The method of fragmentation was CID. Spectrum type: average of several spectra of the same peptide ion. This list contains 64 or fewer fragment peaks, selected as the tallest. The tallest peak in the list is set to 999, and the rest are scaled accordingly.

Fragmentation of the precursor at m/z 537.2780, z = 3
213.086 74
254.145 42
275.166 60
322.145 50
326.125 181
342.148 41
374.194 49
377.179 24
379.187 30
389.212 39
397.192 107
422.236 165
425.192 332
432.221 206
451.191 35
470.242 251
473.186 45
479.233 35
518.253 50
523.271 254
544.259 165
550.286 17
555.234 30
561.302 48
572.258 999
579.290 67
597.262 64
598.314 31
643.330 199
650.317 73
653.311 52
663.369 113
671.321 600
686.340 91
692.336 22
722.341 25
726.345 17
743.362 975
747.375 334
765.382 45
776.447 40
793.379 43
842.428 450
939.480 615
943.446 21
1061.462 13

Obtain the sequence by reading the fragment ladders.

Precursor at m/z 537.2780 and 3+, hence neutral mass 1608.812 Da.

Take water plus a proton (19.018) as the start and read the y series from the C-terminus:
y? 275.166: +256.148 = a gap consistent with K + Q
y? 422.236: +147.070 = F
y? 523.271: +101.035 = T
y? 686.340: +163.069 = Y
y? 743.362: +57.022 = G
y? 842.428: +99.066 = V
y? 939.480: +97.052 = P
From the last y ion up to MH+: 670.34 = unidentified residues

b ions read from the N-terminal end; the starting point is a proton (1.007):
b? 326.125: +325.118 = unidentified residues
b? 425.192: +99.067 = V
b? 572.258: +147.066 = F
b? 671.321: +99.063 = V

Together the steps give [325.118]VFVPVGYTF[256.148], with each open stretch written as its mass.

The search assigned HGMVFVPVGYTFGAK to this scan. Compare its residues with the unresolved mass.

325.118 = HGM (calculated 325.121)
256.148 = GAK (calculated 256.154)
Total: 1608.812 Da calculated, 1608.812 Da from the precursor.

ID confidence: confident, 99%
Marked peaks: 254.145: int(PVG), 275.166: y3, 326.125: b3, 377.179: int(TFGA), 397.192: a4, 422.236: y4, 425.192: b4, 470.242: y9++, 518.253: int(PVGYT), 523.271: y5, 544.259: b10++, 572.258: b5, 643.330: a6, 653.311: b6-H2O, 671.321: b6, 686.340: y6, 726.345: y7-NH3, 743.362: y7, 842.428: y8, 939.480: y9